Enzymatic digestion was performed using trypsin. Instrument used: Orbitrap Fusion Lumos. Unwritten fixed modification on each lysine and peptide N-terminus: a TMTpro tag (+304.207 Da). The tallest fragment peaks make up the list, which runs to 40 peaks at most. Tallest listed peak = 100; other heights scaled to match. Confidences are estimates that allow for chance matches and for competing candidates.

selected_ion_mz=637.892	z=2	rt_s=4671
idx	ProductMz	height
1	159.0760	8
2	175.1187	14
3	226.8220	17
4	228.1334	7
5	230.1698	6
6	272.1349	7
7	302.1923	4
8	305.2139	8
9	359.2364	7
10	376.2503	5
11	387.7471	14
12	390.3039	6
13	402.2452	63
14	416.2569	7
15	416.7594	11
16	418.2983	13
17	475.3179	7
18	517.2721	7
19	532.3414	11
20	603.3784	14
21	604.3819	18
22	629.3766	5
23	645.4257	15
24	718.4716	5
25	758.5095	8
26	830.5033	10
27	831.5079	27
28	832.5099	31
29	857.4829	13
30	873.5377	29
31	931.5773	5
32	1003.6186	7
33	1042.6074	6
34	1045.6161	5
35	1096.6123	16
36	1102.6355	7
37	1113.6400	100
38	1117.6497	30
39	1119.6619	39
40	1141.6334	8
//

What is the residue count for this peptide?
The peptide is 8 residues long.

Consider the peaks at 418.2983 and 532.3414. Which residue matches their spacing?
The interval measures 114.0431 and matches asparagine (N), residue mass 114.0429.

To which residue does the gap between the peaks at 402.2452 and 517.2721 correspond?
The gap amounts to 115.0269; the matching residue is aspartate (D) at residue mass 115.0269.

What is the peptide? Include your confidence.
INLLDLNR
Match confidence: near certain, 99%
Close rivals: none

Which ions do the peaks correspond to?
- 175.12: y1
- 272.13: y2-NH3
- 305.21: intact tag
- 390.30: a1
- 402.25: y3
- 418.30: b1
- 517.27: y4
- 532.34: b2
- 629.38: parent-NH3²⁺
- 645.43: b3
- 758.51: b4
- 857.48: y7
- 873.54: b5

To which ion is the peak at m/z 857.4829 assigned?
The peak at m/z 857.4829 comes from y7, that is, the last 7 residues (NLLDLNR), charge 1+.

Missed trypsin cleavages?
No, none.

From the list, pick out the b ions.
b1, b2, b3, b4 and b5.

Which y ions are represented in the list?
y1, y3, y4 and y7.